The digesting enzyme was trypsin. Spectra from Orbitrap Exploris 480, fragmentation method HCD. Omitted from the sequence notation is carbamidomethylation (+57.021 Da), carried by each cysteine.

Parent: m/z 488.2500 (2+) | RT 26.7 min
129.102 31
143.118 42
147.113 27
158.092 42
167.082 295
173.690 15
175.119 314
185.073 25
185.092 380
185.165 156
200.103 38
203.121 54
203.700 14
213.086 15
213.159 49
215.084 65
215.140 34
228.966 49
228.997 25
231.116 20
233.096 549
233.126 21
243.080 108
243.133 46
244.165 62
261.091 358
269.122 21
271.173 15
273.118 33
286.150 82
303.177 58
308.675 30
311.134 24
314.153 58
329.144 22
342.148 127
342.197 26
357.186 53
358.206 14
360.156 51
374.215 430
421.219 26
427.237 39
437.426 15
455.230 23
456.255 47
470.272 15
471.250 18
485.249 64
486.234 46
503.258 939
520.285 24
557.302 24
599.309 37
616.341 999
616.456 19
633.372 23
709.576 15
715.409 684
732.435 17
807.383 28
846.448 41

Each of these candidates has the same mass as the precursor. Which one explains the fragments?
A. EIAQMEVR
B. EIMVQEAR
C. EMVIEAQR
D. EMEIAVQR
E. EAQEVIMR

EMVIEAQR (C). Matched ions (b and y): 3 for A, 4 for B, 11 for C, 6 for D and 3 for E.

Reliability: 0.99
Annotated peaks: 158.092 y1-NH3; 175.119 y1; 185.165 internal VI-CO; 200.103 internal AQ; 203.121 internal MV-CO; 213.159 internal VI; 215.140 internal IE-CO; 231.116 internal MV; 233.096 a2; 243.080 b2-H2O; 243.133 internal IE; 261.091 b2; 286.150 y2-NH3; 303.177 y2; 308.675 y5++; 311.134 internal EAQ-H2O; 329.144 internal EAQ; 342.148 b3-H2O; 357.186 y3-NH3; 358.206 y6++; 360.156 b3; 374.215 y3; 455.230 b4-H2O; 485.249 y4-H2O; 486.234 y4-NH3; 503.258 y4; 599.309 y5-NH3; 616.341 y5; 715.409 y6; 846.448 y7